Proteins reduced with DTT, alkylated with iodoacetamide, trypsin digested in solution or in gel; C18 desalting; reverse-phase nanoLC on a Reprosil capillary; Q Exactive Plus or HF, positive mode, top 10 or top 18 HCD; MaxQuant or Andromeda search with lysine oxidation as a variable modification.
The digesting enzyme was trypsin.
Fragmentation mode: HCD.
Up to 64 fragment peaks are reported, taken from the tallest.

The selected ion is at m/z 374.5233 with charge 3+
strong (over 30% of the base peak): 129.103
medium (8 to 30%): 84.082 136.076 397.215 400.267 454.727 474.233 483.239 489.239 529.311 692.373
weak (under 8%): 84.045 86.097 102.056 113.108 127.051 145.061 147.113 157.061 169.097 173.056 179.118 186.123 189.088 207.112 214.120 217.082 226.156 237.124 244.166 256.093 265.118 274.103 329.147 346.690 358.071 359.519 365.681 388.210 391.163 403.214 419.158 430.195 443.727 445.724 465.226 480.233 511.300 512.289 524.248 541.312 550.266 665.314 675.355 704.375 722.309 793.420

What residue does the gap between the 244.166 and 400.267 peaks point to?
The gap is 156.101, which matches arginine (R), residue mass 156.101.

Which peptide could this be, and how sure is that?
[Carbamidomethyl]-VGDTYERPK
Conf.: 90%

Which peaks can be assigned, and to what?
immonium E-18 84.045
immonium K-17 84.082
immonium E 102.056
a1 129.103
immonium Y 136.076
GD-28 internal 145.061
y1 147.113
GD internal 173.056
a2 186.123
DT-28 internal 189.088
b2 214.120
DT internal 217.082
y2-18 226.156
TY-28 internal 237.124
y2 244.166
GDT-18 internal 256.093
TY internal 265.118
GDT internal 274.103
b3 329.147
y5^2 346.690
y6-18^2 388.210
y6^2 397.215
y3 400.267
b4 430.195
y7-18^2 445.724
y7^2 454.727
y8-18^2 474.233
y8^2 483.239
y4-18 511.300
y4-17 512.289
y4 529.311
TYER internal 550.266
y5-17 675.355
y5 692.373
y6 793.420

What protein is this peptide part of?
Fibronectin (FN1, P02751), residues 108 to 116.

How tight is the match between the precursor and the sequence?
We calculate m/z 374.5244, so the error is -2.9 ppm.